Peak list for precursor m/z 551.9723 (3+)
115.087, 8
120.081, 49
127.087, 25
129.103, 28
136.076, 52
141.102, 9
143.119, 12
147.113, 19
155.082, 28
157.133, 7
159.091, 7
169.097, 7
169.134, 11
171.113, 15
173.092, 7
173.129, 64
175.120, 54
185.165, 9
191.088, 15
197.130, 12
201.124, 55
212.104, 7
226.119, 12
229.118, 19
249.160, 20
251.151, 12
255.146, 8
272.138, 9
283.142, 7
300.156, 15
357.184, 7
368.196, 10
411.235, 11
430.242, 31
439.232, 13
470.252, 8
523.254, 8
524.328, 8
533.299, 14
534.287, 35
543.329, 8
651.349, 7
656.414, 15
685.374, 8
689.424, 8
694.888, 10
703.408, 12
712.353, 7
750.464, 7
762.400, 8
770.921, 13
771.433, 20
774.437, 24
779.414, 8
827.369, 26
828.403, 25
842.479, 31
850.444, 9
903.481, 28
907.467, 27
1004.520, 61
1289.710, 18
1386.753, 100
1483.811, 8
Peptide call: IGPPPNHVADLLGTPR
Confidence in the match: confident, 99%
Mods: none; Molecular formula: C74H120N22O21; Precursor mass error: -2.9 ppm; Backbone bonds with an ion: 10 of 15; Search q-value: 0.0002; From protein: HTH-type transcriptional regulator YegW (yegW, A0ABY3Z6J0); Position in protein: 109-124; Neutral mass: 1652.895 Da; Residues whose order the peaks leave open: P5-V8, G13-P15
Assigned peaks: 175.120: y1 | 430.242: y4 | 543.329: y5 | 656.414: y6 | 771.433: y7 | 842.479: y8 | 1289.710: y12 | 1386.753: y13 | 1483.811: y14 | 770.921: y15++ | 171.113: b2 | 255.146: y2-NH3 | 685.374: y13-NH3++ | 762.400: y15-NH3++ | 143.119: a2 | 300.156: internal ADL

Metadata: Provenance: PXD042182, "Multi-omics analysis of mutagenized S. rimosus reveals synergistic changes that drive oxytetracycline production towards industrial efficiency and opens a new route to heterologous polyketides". Sampled organism(s): Streptomyces rimosus subsp. rimosus. Experimental condition: material: cells. Enzyme: trypsin. Which instrument? Q Exactive HF. Fragment m/z values are singly charged equivalents where a charge could be assigned, and as recorded otherwise.